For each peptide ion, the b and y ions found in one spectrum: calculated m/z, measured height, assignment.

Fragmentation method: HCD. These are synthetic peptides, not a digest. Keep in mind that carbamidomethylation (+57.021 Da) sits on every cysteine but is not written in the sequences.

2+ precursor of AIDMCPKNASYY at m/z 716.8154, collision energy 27
182.081 : 70 [y1]
185.128 : 39 [b2]
300.155 : 82 [b3]
345.145 : 71 [y2]
431.196 : 12 [b4]
432.177 : 3 [y3]
465.712 : 2 [b8²⁺]
501.231 : 5 [b9²⁺]
501.721 : 3 [y8²⁺]
544.747 : 5 [b10²⁺]
591.227 : 18 [b5]
745.352 : 6 [y6]
816.374 : 2 [b7]
842.404 : 100 [y7]
930.417 : 8 [b8]
1001.454 : 24 [b9]
1002.435 : 47 [y8]
1088.486 : 81 [b10]
1133.475 : 17 [y9]
1248.502 : 54 [y10]
1251.550 : 22 [b11]

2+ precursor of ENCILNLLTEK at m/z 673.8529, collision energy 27
147.113 : 8 [y1]
244.093 : 14 [b2]
276.155 : 9 [y2]
377.203 : 44 [y3]
404.123 : 26 [b3]
490.287 : 24 [y4]
517.208 : 6 [b4]
552.310 : 13 [y9²⁺]
603.371 : 17 [y5]
609.332 : 3 [y10²⁺]
630.292 : 2 [b5]
717.414 : 58 [y6]
830.498 : 100 [y7]
857.419 : 2 [b7]
943.582 : 32 [y8]
1103.613 : 21 [y9]

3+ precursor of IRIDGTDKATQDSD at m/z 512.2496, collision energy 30
134.045 : 55 [y1]
221.077 : 39 [y2]
270.192 : 5 [b2]
383.277 : 4 [b3]
485.769 : 13 [b9²⁺]
498.303 : 15 [b4]
536.293 : 25 [b10²⁺]
555.325 : 13 [b5]
600.323 : 18 [b11²⁺]
656.373 : 10 [b6]
657.836 : 100 [b12²⁺]
701.352 : 13 [b13²⁺]
771.400 : 26 [b7]
899.495 : 6 [b8]

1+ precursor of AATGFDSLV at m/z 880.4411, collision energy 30
143.081 : 20 [b2]
231.170 : 30 [y2]
244.129 : 64 [b3]
301.151 : 63 [b4]
433.229 : 9 [y4]
448.219 : 94 [b5]
563.246 : 74 [b6]
650.278 : 100 [b7]
738.367 : 19 [y7]
763.362 : 37 [b8]

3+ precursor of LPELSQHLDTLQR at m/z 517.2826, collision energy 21
403.214 : 12 [b7²⁺]
549.289 : 12 [y9²⁺]
605.831 : 25 [y10²⁺]
632.336 : 25 [y5]
670.352 : 75 [y11²⁺]
718.878 : 100 [y12²⁺]

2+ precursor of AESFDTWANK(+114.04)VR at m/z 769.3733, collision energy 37
175.119 : 40 [y1]
201.087 : 60 [b2]
274.187 : 12 [y2]
288.119 : 20 [b3]
516.325 : 11 [y3]
630.368 : 43 [y4]
701.405 : 100 [y5]
887.485 : 73 [y6]
988.532 : 67 [y7]
1103.559 : 54 [y8]
1250.628 : 13 [y9]
1337.660 : 20 [y10]

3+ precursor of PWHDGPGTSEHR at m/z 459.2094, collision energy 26
175.119 : 21 [y1]
264.630 : 16 [y4²⁺]
268.616 : 5 [b4²⁺]
284.139 : 33 [b2]
297.127 : 19 [b5²⁺]
312.178 : 33 [y2]
315.154 : 19 [y5²⁺]
345.653 : 12 [b6²⁺]
374.164 : 14 [b7²⁺]
392.191 : 40 [y7²⁺]
420.702 : 28 [y8²⁺]
421.198 : 28 [b3]
424.688 : 5 [b8²⁺]
441.220 : 26 [y3]
478.215 : 16 [y9²⁺]
528.253 : 63 [y4]
536.225 : 16 [b4]
546.745 : 100 [y10²⁺]
593.247 : 44 [b5]
629.300 : 33 [y5]
639.784 : 26 [y11²⁺]
686.322 : 40 [y6]
747.321 : 12 [b7]
783.374 : 9 [y7]
840.396 : 16 [y8]
848.369 : 2 [b8]
955.423 : 16 [y9]

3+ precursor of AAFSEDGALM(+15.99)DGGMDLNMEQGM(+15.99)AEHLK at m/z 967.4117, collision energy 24
143.081 : 18 [b2]
147.113 : 12 [y1]
260.197 : 12 [y2]
290.150 : 41 [b3]
377.182 : 24 [b4]
397.256 : 13 [y3]
506.225 : 12 [b5]
526.298 : 13 [y4]
529.750 : 6 [y9²⁺]
595.271 : 8 [y10²⁺]
597.336 : 13 [y5]
621.251 : 23 [b6]
652.292 : 10 [y11²⁺]
678.273 : 8 [b7]
708.834 : 17 [y12²⁺]
749.310 : 27 [b8]
766.348 : 10 [y13²⁺]
801.392 : 29 [y7]
831.868 : 5 [y14²⁺]
862.394 : 17 [b9]
888.889 : 42 [y16²⁺]
929.451 : 27 [y8]
946.403 : 69 [y17²⁺]
1009.430 : 6 [b10]
1019.920 : 86 [y18²⁺]
1058.494 : 27 [y9]
1076.463 : 100 [y19²⁺]
1111.981 : 24 [y20²⁺]
1124.456 : 5 [b11]
1140.492 : 76 [y21²⁺]
1189.534 : 26 [y10]
1198.005 : 90 [y22²⁺]
1262.527 : 42 [y23²⁺]
1303.577 : 31 [y11]
1306.043 : 55 [y24²⁺]
1379.577 : 18 [y25²⁺]
1416.661 : 8 [y12]
1531.688 : 9 [y13]
1776.771 : 8 [y16]

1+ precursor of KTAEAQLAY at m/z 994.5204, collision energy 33
182.081 : 4 [y1]
230.150 : 7 [b2]
253.118 : 6 [y2]
301.187 : 14 [b3]
366.202 : 5 [y3]
430.230 : 36 [b4]
501.267 : 50 [b5]
565.298 : 3 [y5]
629.325 : 81 [b6]
742.409 : 100 [b7]
813.446 : 72 [b8]

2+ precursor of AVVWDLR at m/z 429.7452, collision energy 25
171.113 : 50 [b2]
175.119 : 2 [y1]
270.181 : 7 [b3]
288.203 : 36 [y2]
344.692 : 30 [y5²⁺]
403.230 : 22 [y3]
589.309 : 69 [y4]
688.378 : 100 [y5]
787.446 : 2 [y6]

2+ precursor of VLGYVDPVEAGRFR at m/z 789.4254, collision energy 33
175.119 : 5 [y1]
213.160 : 6 [b2]
270.181 : 8 [b3]
322.187 : 2 [y2]
433.245 : 4 [b4]
466.259 : 100 [y8²⁺]
606.347 : 5 [y5]
647.340 : 4 [b6]
683.349 : 5 [y12²⁺]
735.390 : 2 [y6]
739.891 : 3 [y13²⁺]
931.511 : 18 [y8]
1046.538 : 4 [y9]
1145.606 : 2 [y10]
1256.663 : 2 [b12]
1365.691 : 1 [y12]